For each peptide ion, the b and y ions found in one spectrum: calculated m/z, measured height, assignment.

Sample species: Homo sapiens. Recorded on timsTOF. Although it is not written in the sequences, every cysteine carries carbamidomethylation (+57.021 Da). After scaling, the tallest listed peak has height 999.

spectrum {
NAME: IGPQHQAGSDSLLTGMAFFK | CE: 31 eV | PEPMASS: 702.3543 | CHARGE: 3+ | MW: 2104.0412
M/Z	rel_int	label
294.181	567	y2
366.693	288	b7(2+)
401.202	413	y7(2+)
438.720	298	b9(2+)
441.250	240	y3
457.744	279	y8(2+)
496.233	288	b10(2+)
512.287	202	y4
533.283	226	b5
539.749	451	b11(2+)
596.291	380	b12(2+)
615.315	591	y11(2+)
643.327	384	y5
652.833	999	b13(2+)
661.342	298	b6
700.349	322	y6
703.357	442	b14(2+)
722.861	365	y14(2+)
731.868	207	b15(2+)
789.400	255	b8
801.396	394	y7
855.419	365	y16(2+)
876.432	96	b9
906.441	380	b18(2+)
914.480	183	y8
979.975	322	b19(2+)
991.459	53	b10
1027.564	96	y9
1078.491	567	b11
1114.597	101	y10
1191.575	183	b12
1304.659	125	b13
}

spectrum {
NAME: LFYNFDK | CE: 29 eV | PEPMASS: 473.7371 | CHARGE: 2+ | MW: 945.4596
M/Z	rel_int	label
261.160	426	b2
262.140	522	y2
409.208	445	y3
523.251	477	y4
538.266	554	b4
686.314	999	y5
833.383	401	y6
}

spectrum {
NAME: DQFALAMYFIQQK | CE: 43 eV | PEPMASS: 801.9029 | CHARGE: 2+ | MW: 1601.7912
M/Z	rel_int	label
244.093	999	b2
391.161	604	b3
403.230	373	y3
462.198	767	b4
516.314	300	y4
575.282	664	b5
646.320	197	b6
663.382	321	y5
826.446	304	y6
940.423	313	b8
957.486	317	y7
1028.523	750	y8
1141.607	317	y9
1212.645	244	y10
}

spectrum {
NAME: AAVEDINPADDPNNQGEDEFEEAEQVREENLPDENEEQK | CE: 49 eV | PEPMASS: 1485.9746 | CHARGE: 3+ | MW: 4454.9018
M/Z	rel_int	label
486.219	611	b5
599.304	757	b6
713.346	378	b7
815.371	999	y13(2+)
988.422	437	y8
}

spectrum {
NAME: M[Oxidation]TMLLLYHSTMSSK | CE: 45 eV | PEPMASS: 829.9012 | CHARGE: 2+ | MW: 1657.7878
M/Z	rel_int	label
321.177	567	y3
380.131	715	b3
452.217	567	y4
493.215	259	b4
553.265	826	y5
606.299	715	b5
640.297	296	y6
719.383	876	b6
777.356	888	y7
940.419	679	y8
1053.503	999	y9
1106.537	851	b9
1166.587	801	y10
}

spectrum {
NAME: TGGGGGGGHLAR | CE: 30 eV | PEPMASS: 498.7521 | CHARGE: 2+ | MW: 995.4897
M/Z	rel_int	label
359.240	683	y3
553.320	999	y5
610.342	521	y6
638.264	615	b9
667.363	555	y7
724.385	572	y8
781.406	854	y9
838.428	367	y10
895.449	273	y11
}

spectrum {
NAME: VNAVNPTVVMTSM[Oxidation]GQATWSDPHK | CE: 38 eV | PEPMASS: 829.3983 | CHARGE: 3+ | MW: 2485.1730
M/Z	rel_int	label
285.156	674	b3
384.224	431	b4
496.251	162	y4
769.363	999	y6
1051.985	723	y19(2+)
1101.520	609	y20(2+)
1126.593	252	b11
}

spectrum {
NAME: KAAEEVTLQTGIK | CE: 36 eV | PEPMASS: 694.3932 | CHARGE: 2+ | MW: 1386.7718
M/Z	rel_int	label
317.218	614	y3
529.262	999	b5
546.325	333	y5
659.409	459	y6
988.567	318	y9
1128.589	385	b11
1259.684	555	y12
}

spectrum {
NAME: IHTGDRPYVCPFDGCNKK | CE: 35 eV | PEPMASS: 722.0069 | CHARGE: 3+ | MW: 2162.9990
M/Z	rel_int	label
251.150	251	b2
352.198	229	b3
361.169	448	y6(2+)
389.251	381	y3
483.229	269	y8(2+)
524.246	282	b5
563.244	443	y9(2+)
600.285	278	b10(2+)
606.303	215	y5
721.330	685	y6
722.346	999	b12(2+)
779.859	264	b13(2+)
808.370	340	b14(2+)
820.887	188	y13(2+)
878.401	350	y14(2+)
906.911	394	y15(2+)
957.435	296	y16(2+)
965.451	269	y8
1125.482	260	y9
1199.563	220	b10
}

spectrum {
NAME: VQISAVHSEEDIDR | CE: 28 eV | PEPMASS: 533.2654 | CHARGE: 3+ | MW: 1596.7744
M/Z	rel_int	label
228.134	161	b2
341.218	60	b3
403.230	455	y3
499.287	371	b5
500.720	999	y8(2+)
518.257	658	y4
550.254	539	y9(2+)
585.773	299	y10(2+)
629.289	628	y11(2+)
647.299	461	y5
685.831	838	y12(2+)
749.860	419	y13(2+)
776.342	263	y6
863.374	377	y7
1000.433	718	y8
1099.501	174	y9
1170.539	132	y10
1257.571	257	y11
}

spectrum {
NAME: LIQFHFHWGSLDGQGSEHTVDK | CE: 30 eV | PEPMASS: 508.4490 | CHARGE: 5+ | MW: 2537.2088
M/Z	rel_int	label
361.208	423	y3
436.709	999	y8(2+)
462.256	483	y4
599.315	466	y5
815.389	339	y7
862.421	381	b15(2+)
872.411	449	y8
923.489	491	b7
}

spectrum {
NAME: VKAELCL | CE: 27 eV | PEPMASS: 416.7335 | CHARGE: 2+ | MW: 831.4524
M/Z	rel_int	label
228.171	507	b2
292.133	341	y2
299.208	833	b3
405.217	365	y3
428.250	325	b4
541.334	745	b5
605.296	999	y5
701.365	87	b6
733.391	563	y6
}

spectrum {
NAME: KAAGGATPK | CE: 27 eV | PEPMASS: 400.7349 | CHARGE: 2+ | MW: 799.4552
M/Z	rel_int	label
244.166	737	y2
345.213	475	y3
456.257	384	b6
473.272	463	y5
530.293	999	y6
557.304	591	b7
601.330	469	y7
654.357	414	b8
672.367	792	y8
}

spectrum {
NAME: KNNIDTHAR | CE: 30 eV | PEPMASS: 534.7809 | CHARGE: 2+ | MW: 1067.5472
M/Z	rel_int	label
357.188	999	b3
470.272	500	b4
484.263	673	y4
585.299	194	b5
599.290	530	y5
712.374	764	y6
826.417	224	y7
940.460	418	y8
}